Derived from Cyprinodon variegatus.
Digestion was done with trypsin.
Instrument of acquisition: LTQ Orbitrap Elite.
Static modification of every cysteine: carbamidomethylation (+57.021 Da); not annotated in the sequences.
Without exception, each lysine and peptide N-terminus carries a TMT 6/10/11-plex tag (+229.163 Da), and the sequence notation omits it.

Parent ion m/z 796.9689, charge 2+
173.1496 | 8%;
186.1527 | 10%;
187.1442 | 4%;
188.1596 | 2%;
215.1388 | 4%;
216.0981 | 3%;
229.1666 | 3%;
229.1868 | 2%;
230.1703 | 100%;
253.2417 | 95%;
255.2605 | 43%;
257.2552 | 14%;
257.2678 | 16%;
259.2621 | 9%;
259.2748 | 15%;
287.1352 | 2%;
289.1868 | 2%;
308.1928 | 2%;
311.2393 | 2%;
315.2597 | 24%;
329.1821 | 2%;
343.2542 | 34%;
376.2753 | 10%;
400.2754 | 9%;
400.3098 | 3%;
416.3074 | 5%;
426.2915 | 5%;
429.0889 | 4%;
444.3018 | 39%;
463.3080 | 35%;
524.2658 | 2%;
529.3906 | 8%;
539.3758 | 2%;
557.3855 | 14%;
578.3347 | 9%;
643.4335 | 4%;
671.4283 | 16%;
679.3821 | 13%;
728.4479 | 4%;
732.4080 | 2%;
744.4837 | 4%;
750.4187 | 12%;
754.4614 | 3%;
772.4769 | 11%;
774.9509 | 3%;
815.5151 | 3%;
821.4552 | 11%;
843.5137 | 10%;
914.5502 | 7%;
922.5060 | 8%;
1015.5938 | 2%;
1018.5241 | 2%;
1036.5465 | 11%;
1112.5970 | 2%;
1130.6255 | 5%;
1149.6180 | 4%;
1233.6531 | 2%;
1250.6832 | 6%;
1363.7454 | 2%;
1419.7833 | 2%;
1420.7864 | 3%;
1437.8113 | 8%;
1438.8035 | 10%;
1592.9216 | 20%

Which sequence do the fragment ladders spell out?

Precursor: m/z 796.9689; charge: 2+; neutral mass: 1591.923 Da.

The y series goes from the C-terminus, and its starting value is water plus a proton (19.018):
y1 376.2753: +357.2575 = K(+229.16)
y2 463.3080: +87.0327 = S
y3 578.3347: +115.0267 = D
y4 679.3821: +101.0474 = T
y5 750.4187: +71.0366 = A
y6 821.4552: +71.0365 = A
y7 922.5060: +101.0508 = T
y8 1036.5465: +114.0405 = N
y10 1250.6832: +214.1367 = a gap consistent with L/I + T
Final y -> MH+: 342.25 = L/I with the terminal +229.16

The b ions, taken from the N-terminus, build up from a proton (1.007):
b1 343.2542: +342.2469 = L/I with the terminal +229.16
b2 444.3018: +101.0476 = T
b3 557.3855: +113.0837 = L/I
b4 671.4283: +114.0428 = N
b5 772.4769: +101.0486 = T
b6 843.5137: +71.0368 = A
b7 914.5502: +71.0365 = A
b8 1015.5938: +101.0436 = T
b9 1130.6255: +115.0317 = D
From the final b ion to the full peptide (MH+, water subtracted): 444.29 = a gap consistent with K(+229.16) + S

The peptide in the match is LTINTAATDSK, at 1591.919 Da by calculation. The ladders do not distinguish L from I.

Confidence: 99%
Peak assignments: int. TI-CO = 187.1442 | int. TI = 215.1388 | int. NT = 216.0981 | intact tag = 230.1703 | int. NTA = 287.1352 | a1 = 315.2597 | int. TIN = 329.1821 | b1 = 343.2542 | y1 = 376.2753 | a2 = 416.3074 | b2-H2O = 426.2915 | b2 = 444.3018 | y2 = 463.3080 | a3 = 529.3906 | b3-H2O = 539.3758 | b3 = 557.3855 | y3 = 578.3347 | a4 = 643.4335 | b4 = 671.4283 | y4 = 679.3821 | y5-H2O = 732.4080 | a5 = 744.4837 | y5 = 750.4187 | b5-H2O = 754.4614 | b5 = 772.4769 | a6 = 815.5151 | y6 = 821.4552 | b6 = 843.5137 | b7 = 914.5502 | y7 = 922.5060 | b8 = 1015.5938 | y8 = 1036.5465 | b9 = 1130.6255 | y10-NH3 = 1233.6531 | y10 = 1250.6832 | precursor = 1592.9216